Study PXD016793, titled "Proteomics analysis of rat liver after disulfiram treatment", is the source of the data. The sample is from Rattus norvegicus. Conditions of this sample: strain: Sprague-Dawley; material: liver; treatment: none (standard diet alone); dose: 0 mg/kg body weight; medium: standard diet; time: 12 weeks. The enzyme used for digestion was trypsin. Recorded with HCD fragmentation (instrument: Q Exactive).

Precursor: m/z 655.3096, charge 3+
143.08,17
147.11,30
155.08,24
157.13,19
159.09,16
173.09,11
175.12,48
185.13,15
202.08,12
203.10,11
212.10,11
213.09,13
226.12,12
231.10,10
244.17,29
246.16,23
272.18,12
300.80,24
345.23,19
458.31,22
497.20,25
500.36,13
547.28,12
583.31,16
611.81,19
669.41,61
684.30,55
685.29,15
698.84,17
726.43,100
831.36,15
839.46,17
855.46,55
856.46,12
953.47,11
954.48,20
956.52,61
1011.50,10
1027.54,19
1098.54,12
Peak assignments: y1 (175.12), b6 (497.20), y4 (500.36), y11 2+ (583.31), y12 2+ (611.81), y14 2+ (698.84), y7 (839.46), y8 (954.48), y9 (1011.50)
Rank 1: (pyro)-QSSGPGASSGPGGDHSDLIVR - fairly high, 90%
Error: +1.9 ppm | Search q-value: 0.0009 | From protein: Elongation factor 1-delta (Eef1d, A0A8I6AQM3) | Taxon: Rattus norvegicus | Neutral mass: 1962.907 Da